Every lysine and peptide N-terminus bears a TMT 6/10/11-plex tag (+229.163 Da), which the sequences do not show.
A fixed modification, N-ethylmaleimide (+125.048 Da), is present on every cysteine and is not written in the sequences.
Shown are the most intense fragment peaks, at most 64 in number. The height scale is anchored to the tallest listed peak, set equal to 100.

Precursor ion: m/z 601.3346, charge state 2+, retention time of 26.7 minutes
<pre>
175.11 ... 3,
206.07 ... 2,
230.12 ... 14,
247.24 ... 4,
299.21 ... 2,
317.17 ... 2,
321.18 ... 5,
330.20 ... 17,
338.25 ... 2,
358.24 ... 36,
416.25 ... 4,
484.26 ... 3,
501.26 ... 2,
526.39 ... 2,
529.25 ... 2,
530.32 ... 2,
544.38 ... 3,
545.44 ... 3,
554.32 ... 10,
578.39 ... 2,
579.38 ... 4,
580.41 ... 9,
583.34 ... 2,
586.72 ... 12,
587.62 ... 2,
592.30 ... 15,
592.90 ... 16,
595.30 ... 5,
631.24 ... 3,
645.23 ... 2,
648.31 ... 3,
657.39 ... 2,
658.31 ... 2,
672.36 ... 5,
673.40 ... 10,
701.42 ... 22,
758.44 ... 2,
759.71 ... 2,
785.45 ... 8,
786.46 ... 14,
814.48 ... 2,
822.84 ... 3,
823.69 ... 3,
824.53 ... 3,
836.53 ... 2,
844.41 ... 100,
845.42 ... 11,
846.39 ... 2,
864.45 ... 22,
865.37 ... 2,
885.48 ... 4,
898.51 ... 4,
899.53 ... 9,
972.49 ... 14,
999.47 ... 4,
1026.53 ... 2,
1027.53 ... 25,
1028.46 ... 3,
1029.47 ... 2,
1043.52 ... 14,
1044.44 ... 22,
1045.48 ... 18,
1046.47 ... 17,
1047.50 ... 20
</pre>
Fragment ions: 175.11 y1; 338.25 y2; 501.26 y3; 648.31 y4; 844.41 y6; 358.24 b1; 554.32 b3; 701.42 b4; 864.45 b5; 1027.53 b6; 321.18 y2-NH3; 484.26 y3-NH3; 631.24 y4-NH3; 330.20 a1; 673.40 a4; 836.53 a5; 592.30 precursor-H2O^2; 845.42 y6 M+1; 865.37 b5 M+1; 1028.46 b6 M+1
Candidate sequences: {"QPVFYYR": "almost certain"}
Modifications: only the fixed ones
Elemental formula: C56[13C]4H85N12[15N]O13
Monoisotopic mass: 1200.6494 Da
Share of listed intensity explained: 52%
Bond coverage: 5 of 6
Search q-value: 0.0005
From protein: DnaJ homolog subfamily C member 1 (Dnajc1, Q61712)
Position in protein: 134-140
Precursor neutral mass: 1200.655 Da

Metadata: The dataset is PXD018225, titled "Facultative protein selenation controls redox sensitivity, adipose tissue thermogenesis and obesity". The sample under study is from Mus musculus. Enzymatic digestion was performed using trypsin. Spectra were recorded on LTQ Orbitrap Velos using CID fragmentation. Fragment m/z values are accurate only to about 0.5.